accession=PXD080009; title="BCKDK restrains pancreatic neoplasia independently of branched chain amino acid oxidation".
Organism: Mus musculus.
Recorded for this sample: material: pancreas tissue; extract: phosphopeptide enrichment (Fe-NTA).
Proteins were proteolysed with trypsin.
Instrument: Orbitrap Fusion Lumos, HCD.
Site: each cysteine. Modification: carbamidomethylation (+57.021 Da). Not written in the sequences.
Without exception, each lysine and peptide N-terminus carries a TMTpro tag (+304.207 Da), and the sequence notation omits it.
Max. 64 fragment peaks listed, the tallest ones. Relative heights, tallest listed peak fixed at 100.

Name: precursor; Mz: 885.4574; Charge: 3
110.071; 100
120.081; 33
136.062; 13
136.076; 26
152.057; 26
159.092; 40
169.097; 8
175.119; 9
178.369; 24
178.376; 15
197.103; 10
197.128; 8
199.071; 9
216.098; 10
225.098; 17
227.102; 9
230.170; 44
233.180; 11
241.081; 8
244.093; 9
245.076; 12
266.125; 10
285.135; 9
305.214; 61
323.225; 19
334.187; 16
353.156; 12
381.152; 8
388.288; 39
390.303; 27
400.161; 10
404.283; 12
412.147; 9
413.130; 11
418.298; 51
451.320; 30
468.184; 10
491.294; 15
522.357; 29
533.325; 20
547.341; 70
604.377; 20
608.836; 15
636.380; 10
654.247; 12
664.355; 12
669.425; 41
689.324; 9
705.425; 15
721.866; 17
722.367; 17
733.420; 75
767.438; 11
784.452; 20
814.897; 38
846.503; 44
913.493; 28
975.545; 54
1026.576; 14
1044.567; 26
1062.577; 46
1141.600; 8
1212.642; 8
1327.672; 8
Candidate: IEWLESHQDADIEDFKA (near certain, 99%)
Molecular formula: C107[13C]14H182N24[15N]4O38
Intensity explained: 67%
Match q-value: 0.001
Protein: Endoplasmic reticulum chaperone BiP (Hspa5, P20029)
Residues: 603-619
Observed mass: 2653.350 Da
Order taken from the database: H7-Q8, K16-A17
Fragment annotation: imm(H) at 110.071 | imm(F) at 120.081 | imm(W) at 159.092 | int. SH-CO at 197.103 | int. QD-CO at 216.098 | int. SH at 225.098 | int. QD at 244.093 | int. ED at 245.076 | int. HQ at 266.125 | whole tag at 305.214 | int. SHQ at 353.156 | int. HQD at 381.152 | a1 at 390.303 | b1 at 418.298 | int. SHQD at 468.184 | y2 at 522.357 | b2 at 547.341 | b8 2+ at 664.355 | y3 at 669.425 | a3 at 705.425 | b9 2+ at 721.866 | b9 2+ isotope at 722.367 | b3 at 733.420 | y4 at 784.452 | b11 2+ at 814.897 | b4 at 846.503 | y5 at 913.493 | b5 at 975.545 | y6 at 1026.576 | b6-H2O at 1044.567 | b6 at 1062.577 | y7 at 1141.600 | y8 at 1212.642